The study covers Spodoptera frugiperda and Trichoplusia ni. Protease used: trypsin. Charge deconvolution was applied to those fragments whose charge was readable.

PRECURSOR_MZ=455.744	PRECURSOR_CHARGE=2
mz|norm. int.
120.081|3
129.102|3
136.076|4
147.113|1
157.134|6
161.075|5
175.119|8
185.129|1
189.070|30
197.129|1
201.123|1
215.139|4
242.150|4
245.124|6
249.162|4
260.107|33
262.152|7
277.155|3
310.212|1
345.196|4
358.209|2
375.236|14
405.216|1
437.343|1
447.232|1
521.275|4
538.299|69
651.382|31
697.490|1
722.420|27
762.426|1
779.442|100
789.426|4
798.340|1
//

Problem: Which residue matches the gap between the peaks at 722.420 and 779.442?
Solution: It works out to 57.022, which fits glycine (G) (residue mass 57.021).

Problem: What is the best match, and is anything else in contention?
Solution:
- MGAIYLSR, probability 0.99

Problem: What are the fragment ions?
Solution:
136.076,imm. Y
157.134,int. AI-CO
161.075,a2
175.119,y1
185.129,int. AI
189.070,b2
201.123,int. LS
242.150,int. GAI
245.124,y2-NH3
249.162,int. IY-CO
260.107,b3
262.152,y2
277.155,int. IY
358.209,y3-NH3
375.236,y3
405.216,int. GAIY
447.232,p-NH3++
521.275,y4-NH3
538.299,y4
651.382,y5
722.420,y6
779.442,y7

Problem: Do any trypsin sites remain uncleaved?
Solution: Zero missed sites.

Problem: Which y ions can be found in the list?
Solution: y1, y2, y3, y4, y5, y6 and y7.

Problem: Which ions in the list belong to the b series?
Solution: b2 and b3.